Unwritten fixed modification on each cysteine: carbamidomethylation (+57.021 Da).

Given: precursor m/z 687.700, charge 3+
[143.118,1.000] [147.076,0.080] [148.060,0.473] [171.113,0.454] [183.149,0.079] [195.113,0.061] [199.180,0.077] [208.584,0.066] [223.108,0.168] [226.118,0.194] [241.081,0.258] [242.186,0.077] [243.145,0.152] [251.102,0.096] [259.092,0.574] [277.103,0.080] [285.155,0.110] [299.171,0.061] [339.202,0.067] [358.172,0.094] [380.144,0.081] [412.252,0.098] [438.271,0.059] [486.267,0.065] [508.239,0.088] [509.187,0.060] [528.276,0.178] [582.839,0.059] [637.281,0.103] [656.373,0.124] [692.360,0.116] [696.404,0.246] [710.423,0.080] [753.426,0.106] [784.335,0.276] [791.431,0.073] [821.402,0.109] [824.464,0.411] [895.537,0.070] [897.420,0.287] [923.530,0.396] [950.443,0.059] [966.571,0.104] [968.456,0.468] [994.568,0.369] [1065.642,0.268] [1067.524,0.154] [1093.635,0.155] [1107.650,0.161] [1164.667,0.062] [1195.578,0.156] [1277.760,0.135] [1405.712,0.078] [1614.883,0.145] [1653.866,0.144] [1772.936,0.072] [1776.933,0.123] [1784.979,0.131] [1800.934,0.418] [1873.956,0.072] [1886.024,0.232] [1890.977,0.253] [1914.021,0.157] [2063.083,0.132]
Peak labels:
mz,ion
148.06,y1
277.10,y2
784.34,y6
897.42,y7
968.46,y8
1067.52,y9
1195.58,y11
1405.71,y13
1776.93,y16
1890.98,y17
171.11,b2
285.16,b3
528.28,b5
656.37,b6
753.43,b7
923.53,b9
994.57,b10
1093.64,b11
1164.67,b12
582.84,b12++
1277.76,b13
1784.98,b17
1914.02,b18
259.09,y2-H2O
950.44,y8-H2O
1873.96,y17-NH3
143.12,a2
895.54,a9
966.57,a10
1065.64,a11
1886.02,a18
223.11,SY-CO internal
242.19,LK internal
243.15,NK internal
251.10,SY internal
299.17,GAVA internal
339.20,PLGA internal
358.17,NKD internal
380.14,SYE internal
438.27,PLGAV internal
486.27,NKDK internal
508.24,KSYE internal
509.19,SYEE internal
Peptide call: AVNKDKPLGAVALKSYEEE
Posterior probability: 99%
Formula: C91H149N23O31; Theoretical neutral mass: 2060.0790 Da; Explained intensity: 72%; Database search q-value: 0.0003; Species: Escherichia coli

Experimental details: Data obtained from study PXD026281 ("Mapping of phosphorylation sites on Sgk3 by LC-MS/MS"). The analysed material came from Homo sapiens. Sample conditions: strain: HEK 293T cells (expression host); material: purified recombinant Sgk3 protein; extract: GluC digest. Digestion of the proteins employed Glu-C. Instrument | Q Exactive. Processing: isotope clusters collapsed and converted to charge 1; other peaks left as measured.